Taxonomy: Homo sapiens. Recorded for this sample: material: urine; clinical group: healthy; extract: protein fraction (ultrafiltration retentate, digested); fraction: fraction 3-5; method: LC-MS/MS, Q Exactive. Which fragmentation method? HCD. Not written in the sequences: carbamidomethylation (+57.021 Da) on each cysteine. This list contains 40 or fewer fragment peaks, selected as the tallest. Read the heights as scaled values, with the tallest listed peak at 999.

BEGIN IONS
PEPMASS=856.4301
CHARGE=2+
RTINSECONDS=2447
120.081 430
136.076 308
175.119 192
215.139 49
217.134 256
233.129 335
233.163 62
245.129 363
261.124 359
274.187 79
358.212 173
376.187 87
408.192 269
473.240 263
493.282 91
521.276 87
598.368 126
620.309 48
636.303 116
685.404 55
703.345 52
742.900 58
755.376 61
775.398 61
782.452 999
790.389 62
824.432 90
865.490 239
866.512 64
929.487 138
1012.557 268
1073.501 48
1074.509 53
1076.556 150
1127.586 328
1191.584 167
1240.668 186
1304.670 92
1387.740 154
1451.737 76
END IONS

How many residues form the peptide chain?
14 residues.

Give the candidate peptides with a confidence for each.
YPFLDFM[+15.9949]PSPQVVR
Match probability: 99%

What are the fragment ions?
175.119 [y1] | 274.187 [y2] | 598.368 [y5] | 685.404 [y6] | 782.452 [y7] | 929.487 [y8] | 1076.556 [y9] | 1191.584 [y10] | 1304.670 [y11] | 1451.737 [y12] | 261.124 [b2] | 408.192 [b3] | 521.276 [b4] | 636.303 [b5] | 865.490 [y8-CH4SO] | 1012.557 [y9-CH4SO] | 1127.586 [y10-CH4SO] | 1240.668 [y11-CH4SO] | 1387.740 [y12-CH4SO] | 233.129 [a2] | 493.282 [a4] | 824.432 [p-CH4SO 2+] | 217.134 [int(PF-CO)] | 245.129 [int(PF)] | 358.212 [int(PFL)] | 376.187 [int(FLD)] | 473.240 [int(PFLD)] | 620.309 [int(PFLDF)] | 120.081 [Imm-F] | 136.076 [Imm-Y]

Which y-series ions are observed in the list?
y1, y2, y5, y6, y7, y8, y9, y10, y11 and y12.